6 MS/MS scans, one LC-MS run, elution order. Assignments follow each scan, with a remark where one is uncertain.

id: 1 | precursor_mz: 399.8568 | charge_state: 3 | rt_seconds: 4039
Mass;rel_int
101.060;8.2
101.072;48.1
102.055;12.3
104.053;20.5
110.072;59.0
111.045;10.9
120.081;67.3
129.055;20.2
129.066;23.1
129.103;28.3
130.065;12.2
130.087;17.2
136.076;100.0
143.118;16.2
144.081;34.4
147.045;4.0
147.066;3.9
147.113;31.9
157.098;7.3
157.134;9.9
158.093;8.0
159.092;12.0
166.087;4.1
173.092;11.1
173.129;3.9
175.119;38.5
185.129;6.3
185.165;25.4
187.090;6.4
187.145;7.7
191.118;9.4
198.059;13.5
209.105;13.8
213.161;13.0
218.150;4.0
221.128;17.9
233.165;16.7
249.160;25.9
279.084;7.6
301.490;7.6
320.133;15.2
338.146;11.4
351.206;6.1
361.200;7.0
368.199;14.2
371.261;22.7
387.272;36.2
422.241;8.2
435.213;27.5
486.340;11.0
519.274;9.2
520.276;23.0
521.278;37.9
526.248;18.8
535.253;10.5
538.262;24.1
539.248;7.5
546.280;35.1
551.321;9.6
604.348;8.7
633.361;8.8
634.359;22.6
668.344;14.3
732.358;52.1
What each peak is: no assignments
Best match: no confident match

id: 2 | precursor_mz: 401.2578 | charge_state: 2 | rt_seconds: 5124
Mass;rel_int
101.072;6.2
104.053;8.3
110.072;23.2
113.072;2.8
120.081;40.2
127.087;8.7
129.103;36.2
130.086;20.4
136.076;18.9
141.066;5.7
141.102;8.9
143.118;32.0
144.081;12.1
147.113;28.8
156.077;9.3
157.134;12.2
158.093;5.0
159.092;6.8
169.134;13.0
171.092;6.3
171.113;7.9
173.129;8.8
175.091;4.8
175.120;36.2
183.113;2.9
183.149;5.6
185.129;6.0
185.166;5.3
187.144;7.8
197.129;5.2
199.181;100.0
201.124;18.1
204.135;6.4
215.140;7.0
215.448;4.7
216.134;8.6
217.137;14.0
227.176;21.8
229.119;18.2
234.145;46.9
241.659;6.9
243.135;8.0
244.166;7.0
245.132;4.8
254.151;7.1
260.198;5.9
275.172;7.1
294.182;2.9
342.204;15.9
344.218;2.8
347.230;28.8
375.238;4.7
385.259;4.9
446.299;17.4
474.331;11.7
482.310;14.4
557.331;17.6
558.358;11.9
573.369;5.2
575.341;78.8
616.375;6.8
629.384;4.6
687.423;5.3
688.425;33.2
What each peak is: no assignments
Best match: unknown

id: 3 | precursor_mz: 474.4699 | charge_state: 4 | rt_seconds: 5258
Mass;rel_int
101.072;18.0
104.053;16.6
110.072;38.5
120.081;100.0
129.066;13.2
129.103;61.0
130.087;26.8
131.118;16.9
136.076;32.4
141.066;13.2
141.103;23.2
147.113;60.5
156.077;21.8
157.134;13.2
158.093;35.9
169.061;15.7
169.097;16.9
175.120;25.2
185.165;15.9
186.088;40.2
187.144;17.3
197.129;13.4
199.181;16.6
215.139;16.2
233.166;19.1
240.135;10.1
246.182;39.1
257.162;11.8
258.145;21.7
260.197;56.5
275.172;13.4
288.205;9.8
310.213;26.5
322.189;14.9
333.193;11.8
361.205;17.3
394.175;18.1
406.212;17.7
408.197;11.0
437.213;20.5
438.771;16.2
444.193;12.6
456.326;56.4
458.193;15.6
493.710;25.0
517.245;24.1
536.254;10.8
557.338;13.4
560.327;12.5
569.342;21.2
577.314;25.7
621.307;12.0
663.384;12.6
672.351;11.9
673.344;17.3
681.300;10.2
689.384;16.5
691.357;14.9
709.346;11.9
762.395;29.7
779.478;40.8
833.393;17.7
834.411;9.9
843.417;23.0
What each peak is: 147.113 -> y1, 275.172 -> y2, 406.212 -> y3, 186.088 -> b2, 458.193 -> b7 2+, 493.710 -> b8 2+, 681.300 -> b11 2+, 129.103 -> y1-H2O, 130.087 -> y1-NH3, 257.162 -> y2-H2O, 258.145 -> y2-NH3, 517.245 -> y4-NH3, 169.061 -> b2-NH3, 158.093 -> a2, 322.189 -> int. HAI, 101.072 -> imm Q, 104.053 -> imm M, 110.072 -> imm H, 120.081 -> imm F, 136.076 -> imm Y
Best match: GQYEHYHAIFDQMQK - 0.99
Precursor mass error: +1.9 ppm; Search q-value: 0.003

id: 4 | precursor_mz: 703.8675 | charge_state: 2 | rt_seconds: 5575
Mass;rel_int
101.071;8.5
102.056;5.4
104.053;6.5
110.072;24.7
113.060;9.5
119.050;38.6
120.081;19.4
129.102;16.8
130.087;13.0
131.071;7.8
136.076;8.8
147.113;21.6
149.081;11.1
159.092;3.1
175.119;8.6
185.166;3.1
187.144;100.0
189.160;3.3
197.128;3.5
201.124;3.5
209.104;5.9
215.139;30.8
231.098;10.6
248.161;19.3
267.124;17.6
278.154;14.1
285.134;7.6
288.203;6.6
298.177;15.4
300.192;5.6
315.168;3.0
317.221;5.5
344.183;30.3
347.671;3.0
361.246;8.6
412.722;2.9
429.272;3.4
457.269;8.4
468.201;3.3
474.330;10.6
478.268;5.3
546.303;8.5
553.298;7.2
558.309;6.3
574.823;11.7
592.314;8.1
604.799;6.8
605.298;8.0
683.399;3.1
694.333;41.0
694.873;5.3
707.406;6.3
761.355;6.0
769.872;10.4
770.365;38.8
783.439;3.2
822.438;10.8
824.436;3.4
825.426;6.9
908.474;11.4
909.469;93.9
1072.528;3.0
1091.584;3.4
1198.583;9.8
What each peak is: no assignments
Best match: none found

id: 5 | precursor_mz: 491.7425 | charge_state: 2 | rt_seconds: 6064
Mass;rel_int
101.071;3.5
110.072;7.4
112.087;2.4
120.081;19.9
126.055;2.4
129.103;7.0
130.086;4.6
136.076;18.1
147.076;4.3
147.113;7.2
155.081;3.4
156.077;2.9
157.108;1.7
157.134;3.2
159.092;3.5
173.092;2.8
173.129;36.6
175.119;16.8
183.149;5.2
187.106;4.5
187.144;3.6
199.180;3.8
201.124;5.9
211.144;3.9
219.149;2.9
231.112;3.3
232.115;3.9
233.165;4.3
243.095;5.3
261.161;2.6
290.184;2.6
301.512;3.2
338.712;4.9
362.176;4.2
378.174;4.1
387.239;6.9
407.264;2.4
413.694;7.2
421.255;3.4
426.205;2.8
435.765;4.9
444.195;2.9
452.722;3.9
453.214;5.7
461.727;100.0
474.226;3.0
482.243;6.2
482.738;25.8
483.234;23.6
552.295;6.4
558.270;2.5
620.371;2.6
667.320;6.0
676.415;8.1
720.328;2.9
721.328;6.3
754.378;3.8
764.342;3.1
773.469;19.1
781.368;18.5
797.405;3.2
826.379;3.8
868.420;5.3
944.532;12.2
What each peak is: no assignments
Best match: none found

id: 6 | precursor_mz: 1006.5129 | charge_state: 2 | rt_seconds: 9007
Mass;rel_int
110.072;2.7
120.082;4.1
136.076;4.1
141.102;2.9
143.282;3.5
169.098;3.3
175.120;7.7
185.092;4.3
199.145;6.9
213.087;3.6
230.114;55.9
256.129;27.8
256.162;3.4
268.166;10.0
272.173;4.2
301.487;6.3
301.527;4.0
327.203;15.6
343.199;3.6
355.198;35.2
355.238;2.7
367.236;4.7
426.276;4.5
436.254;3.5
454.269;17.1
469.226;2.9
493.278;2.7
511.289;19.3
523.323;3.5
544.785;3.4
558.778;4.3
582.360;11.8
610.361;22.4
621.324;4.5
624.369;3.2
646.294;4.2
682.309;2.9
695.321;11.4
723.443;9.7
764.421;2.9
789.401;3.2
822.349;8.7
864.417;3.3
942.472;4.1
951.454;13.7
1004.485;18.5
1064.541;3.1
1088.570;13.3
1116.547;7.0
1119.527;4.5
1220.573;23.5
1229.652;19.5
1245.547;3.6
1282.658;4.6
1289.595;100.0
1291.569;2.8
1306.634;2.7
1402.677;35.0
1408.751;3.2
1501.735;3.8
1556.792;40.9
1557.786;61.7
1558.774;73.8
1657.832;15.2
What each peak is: no assignments
Best match: no confident match

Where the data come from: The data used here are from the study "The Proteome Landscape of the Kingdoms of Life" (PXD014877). Digest: trypsin. Instrument: Q Exactive, HCD.